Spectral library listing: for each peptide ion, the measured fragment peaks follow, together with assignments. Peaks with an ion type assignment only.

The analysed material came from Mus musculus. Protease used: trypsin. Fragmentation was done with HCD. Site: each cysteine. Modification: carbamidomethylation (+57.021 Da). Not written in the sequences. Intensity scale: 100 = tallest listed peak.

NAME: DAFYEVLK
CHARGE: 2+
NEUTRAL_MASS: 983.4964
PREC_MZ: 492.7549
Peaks
72.08 | 22% [immonium V] / 84.04 | 4% [immonium E-H2O] / 84.08 | 14% [immonium K-NH3] / 86.10 | 100% [immonium L/I] /
88.04 | 11% [a1] / 102.06 | 5% [immonium E] / 120.08 | 77% [immonium F] / 129.10 | 24% [y1-H2O] /
130.09 | 13% [y1-NH3] / 136.08 | 15% [immonium Y] / 147.11 | 34% [y1] / 159.08 | 34% [a2] /
187.07 | 8% [b2] / 260.20 | 8% [y2] / 359.26 | 4% [y3] / 392.18 | 5% [int YEV] /
440.18 | 7% [int FYE] / 488.31 | 7% [y4] / 651.38 | 17% [y5] / 798.44 | 5% [y6]
//
Match confidence: 99%

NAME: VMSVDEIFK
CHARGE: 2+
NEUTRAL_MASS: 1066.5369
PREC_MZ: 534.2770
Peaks
84.04 | 6% [immonium E-H2O] / 84.08 | 13% [immonium K-NH3] / 86.10 | 100% [immonium L/I] / 102.06 | 4% [immonium E] /
104.05 | 20% [immonium M] / 120.08 | 46% [immonium F] / 129.10 | 23% [y1-H2O] / 130.09 | 8% [y1-NH3] /
147.11 | 17% [y1] / 159.11 | 5% [int SV-CO] / 169.10 | 5% [int SV-H2O] / 187.11 | 4% [int SV] /
203.12 | 53% [a2] / 231.12 | 9% [b2] / 245.08 | 9% [int DE] / 294.18 | 15% [y2] /
302.13 | 6% [int SVD] / 358.16 | 6% [int DEI] / 407.27 | 6% [y3] / 431.18 | 14% [int SVDE] /
651.34 | 7% [y5] / 837.44 | 21% [y7] / 968.48 | 4% [y8]
//
Match confidence: 99%